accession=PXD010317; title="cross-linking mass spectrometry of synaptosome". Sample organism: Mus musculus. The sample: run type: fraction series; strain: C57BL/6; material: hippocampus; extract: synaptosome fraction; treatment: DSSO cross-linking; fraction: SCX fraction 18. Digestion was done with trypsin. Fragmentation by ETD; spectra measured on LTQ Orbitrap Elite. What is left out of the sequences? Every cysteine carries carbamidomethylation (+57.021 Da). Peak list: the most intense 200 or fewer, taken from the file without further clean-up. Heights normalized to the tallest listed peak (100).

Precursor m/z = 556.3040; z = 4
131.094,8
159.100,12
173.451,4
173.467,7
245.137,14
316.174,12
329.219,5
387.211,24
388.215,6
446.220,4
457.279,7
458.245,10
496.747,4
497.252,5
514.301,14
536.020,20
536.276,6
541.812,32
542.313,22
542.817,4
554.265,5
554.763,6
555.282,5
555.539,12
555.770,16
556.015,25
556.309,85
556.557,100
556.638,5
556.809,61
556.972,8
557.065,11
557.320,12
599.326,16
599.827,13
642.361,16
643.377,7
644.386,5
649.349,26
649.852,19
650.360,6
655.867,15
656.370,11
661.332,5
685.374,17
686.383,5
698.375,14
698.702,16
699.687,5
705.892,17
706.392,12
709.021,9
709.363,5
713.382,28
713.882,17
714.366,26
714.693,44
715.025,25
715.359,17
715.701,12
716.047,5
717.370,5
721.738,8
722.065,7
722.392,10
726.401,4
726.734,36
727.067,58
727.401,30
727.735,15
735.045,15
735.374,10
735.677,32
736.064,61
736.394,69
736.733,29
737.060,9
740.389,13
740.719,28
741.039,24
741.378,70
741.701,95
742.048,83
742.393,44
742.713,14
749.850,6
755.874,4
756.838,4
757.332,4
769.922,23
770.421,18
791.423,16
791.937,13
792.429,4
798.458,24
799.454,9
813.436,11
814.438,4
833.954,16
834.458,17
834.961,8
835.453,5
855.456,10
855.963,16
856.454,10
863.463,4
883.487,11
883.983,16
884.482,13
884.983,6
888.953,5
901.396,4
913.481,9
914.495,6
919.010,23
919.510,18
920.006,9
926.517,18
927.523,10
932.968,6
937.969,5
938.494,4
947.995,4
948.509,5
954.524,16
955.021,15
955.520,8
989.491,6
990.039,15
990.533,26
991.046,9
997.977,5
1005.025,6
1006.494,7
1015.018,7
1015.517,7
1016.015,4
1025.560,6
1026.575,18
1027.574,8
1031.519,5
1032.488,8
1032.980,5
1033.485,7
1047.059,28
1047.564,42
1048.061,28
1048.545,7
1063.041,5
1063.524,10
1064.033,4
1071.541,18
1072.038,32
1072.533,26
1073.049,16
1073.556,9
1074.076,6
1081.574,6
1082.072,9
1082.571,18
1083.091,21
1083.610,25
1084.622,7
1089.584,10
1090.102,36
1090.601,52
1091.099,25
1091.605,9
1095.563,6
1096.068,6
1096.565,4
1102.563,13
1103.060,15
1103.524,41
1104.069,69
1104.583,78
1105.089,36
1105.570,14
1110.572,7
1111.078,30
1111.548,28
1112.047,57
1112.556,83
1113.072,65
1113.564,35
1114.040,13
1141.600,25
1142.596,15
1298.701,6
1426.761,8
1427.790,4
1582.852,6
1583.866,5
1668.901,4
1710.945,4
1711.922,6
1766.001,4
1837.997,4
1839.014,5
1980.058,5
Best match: LTPQGQRDLDRIAGQVAAANK, high
Modified residues: none | Monoisotopic mass: 2221.1927 Da | Error: -2.6 ppm | Bonds covered: 17 of 20 | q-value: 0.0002 | Protein match: Small ribosomal subunit protein eS19 (Rps19, Q9CZX8) | Residues: 123-143 | Neutral mass: 2221.187 Da
Fragment ions: parent^4 iso1 at 556.557 | parent^4 at 556.309 | parent^4 iso2 at 556.809 | c20^2 iso1 at 1047.564 | z11^2 at 541.812 | c20^2 iso2 at 1048.061 | c20^2 at 1047.059 | z14^2 at 713.382 | c19^2 iso1 at 990.533 | c11^2 at 649.349 | c10 at 1141.600 | c7 at 798.458 | z4 at 387.211 | c17^2 at 919.010 | c14^2 at 769.922 | z11^2 iso1 at 542.313 | c11^2 iso1 at 649.852 | z10 at 926.517 | c14^2 iso1 at 770.421 | c17^2 iso1 at 919.510 | c9 at 1026.575 | c15^2 iso1 at 834.458 | z14^2 iso1 at 713.882 | c12^2 at 705.892 | z7 at 685.374 | z16^2 iso1 at 855.963 | c15^2 at 833.954 | z17^2 at 883.983 | c6 at 642.361 | z12^2 at 599.326 | z15^2 at 791.423 | c18^2 at 954.524 | c10 iso1 at 1142.596 | z13^2 at 655.867 | c19^2 at 990.039 | c18^2 iso1 at 955.021 | z2 at 245.137 | c20^3 at 698.375 | c5 at 514.301 | z12^2 iso1 at 599.827 | z17^2 iso1 at 884.482 | z3 at 316.174 | c12^2 iso1 at 706.392 | parent^4 iso3 at 557.065 | c16^2 at 883.487 | z13^2 iso1 at 656.370 | z9 at 813.436 | z10+H at 927.523 | z16^2 at 855.456 | z5 at 458.245 | c8 at 913.481 | c17^2 iso2 at 920.006 | z1 at 131.094 | c15^2 iso2 at 834.961 | z14+H at 1426.761 | c9 iso1 at 1027.574 | c18^2 iso2 at 955.520 | c4 at 457.279 | c9-H at 1025.560 | z17^2 iso2 at 884.983 | z4 iso1 at 388.215 | c3 at 329.219 | z7+H at 686.383 | z9+H at 814.438 | z11^2 iso2 at 542.817 | z18^2 at 947.995